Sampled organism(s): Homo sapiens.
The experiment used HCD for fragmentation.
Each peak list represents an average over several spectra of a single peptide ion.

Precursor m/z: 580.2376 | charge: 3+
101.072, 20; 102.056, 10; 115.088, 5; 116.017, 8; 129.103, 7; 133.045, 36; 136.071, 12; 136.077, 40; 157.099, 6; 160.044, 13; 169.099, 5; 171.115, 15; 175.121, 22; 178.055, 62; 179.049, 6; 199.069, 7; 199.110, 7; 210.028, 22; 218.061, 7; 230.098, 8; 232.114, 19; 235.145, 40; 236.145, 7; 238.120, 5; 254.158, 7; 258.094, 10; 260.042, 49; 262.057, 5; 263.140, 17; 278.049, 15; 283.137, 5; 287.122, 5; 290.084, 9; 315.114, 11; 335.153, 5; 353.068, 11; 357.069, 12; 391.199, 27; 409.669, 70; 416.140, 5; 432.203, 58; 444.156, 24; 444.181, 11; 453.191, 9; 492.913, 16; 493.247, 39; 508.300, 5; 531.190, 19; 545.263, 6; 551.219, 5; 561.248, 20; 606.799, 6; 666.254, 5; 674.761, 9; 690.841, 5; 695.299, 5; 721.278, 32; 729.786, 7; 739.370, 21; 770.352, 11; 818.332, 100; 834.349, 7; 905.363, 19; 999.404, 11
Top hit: YVQPGC[Carbamidomethyl]ESPC[Carbamidomethyl]EPRC[Carbamidomethyl]
Reliability: 99%
PTMs: carbamidomethylation on C6, carbamidomethylation on C10 and carbamidomethylation on C14; Formula: C70H107N21O25S3; Calculated monoisotopic mass: 1737.6909 Da; Cleavages seen: 9 of 13; From protein: Keratin-associated protein 3-1 (KRTAP3-1, Q9BYR8); Order not shown by the fragments: Y1-V2, P4-E7
Peaks accounted for:
y1 +C[Carbamidomethyl]	179.049
y2 +R	335.153
y3 +P	432.203
y4 +E	561.248
y5 +C[Carbamidomethyl]	721.278
y6 +P	818.332
y6++	409.669
y7 +S	905.363
y11++	674.761
b2 +YV	263.140
b3 +Q	391.199
b7	834.349
y7-H2O++	444.181
y12-H2O++	729.786
a2	235.145
int GC[Carbamidomethyl]	218.061
int PC[Carbamidomethyl]-CO	230.098
int PR	254.158
int PC[Carbamidomethyl]	258.094
int QPG	283.137
int C[Carbamidomethyl]E	290.084
int PGC[Carbamidomethyl]	315.114
int PGC[Carbamidomethyl]E	444.156
int PGC[Carbamidomethyl]ES	531.190
imm Q	101.072
imm E	102.056
imm C(cam)	133.045
imm Y	136.077
a2 isotope	236.145